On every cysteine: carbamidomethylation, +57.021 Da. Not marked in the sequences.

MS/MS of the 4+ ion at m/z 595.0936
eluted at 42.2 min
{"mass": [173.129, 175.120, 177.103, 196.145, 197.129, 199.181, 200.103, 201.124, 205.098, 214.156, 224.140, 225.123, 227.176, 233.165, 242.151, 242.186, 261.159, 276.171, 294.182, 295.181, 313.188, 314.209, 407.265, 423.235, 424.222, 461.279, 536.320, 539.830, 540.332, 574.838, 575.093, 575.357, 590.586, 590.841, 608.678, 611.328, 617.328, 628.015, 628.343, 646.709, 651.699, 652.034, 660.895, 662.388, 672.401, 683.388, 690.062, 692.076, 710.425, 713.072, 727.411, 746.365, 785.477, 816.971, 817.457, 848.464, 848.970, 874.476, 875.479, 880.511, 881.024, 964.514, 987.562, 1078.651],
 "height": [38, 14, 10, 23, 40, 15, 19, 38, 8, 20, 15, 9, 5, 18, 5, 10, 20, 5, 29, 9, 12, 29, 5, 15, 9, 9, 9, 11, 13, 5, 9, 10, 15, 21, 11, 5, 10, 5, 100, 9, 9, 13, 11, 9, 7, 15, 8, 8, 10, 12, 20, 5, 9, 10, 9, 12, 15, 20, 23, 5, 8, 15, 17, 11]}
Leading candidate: QLAQIKEM[Oxidation]VELPLRHPALFK
Estimated probability: 99%
Other possibilities: none
Error: +4.3 ppm | Share of listed intensity explained: 31% | Backbone bonds with an ion: 10 of 19 | Organism: Mus musculus | Measured neutral mass: 2376.345 Da | Stretches of unproven order: Q1-L2, Q4-I5, E7-M8, E10-L11, P12-H15, P16-A17, F19-K20
Peak assignments: {"a2": 214.156, "b2-H2O": 224.140, "b2-NH3": 225.123, "b2": 242.151, "y2-H2O": 276.171, "y2": 294.182, "b3-H2O": 295.181, "b3": 313.188, "y3": 407.265, "b4-H2O": 423.235, "b4-NH3": 424.222, "y4-NH3": 461.279, "b5-H2O": 536.320, "y9++": 539.830, "y9++ isotope": 540.332, "y5": 575.357, "precursor-H2O++++": 590.586, "precursor-NH3++++": 590.841, "y15+++": 608.678, "y11++": 660.895, "y12++": 710.425, "y14++": 848.464, "y14++ isotope": 848.970, "y9": 1078.651}

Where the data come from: Organism: Mus musculus. The sample: strain: GAN-KP gastric cancer cells; material: extracellular vesicles from conditioned medium. Proteins were subjected to digestion with trypsin. The spectra were recorded on Q Exactive.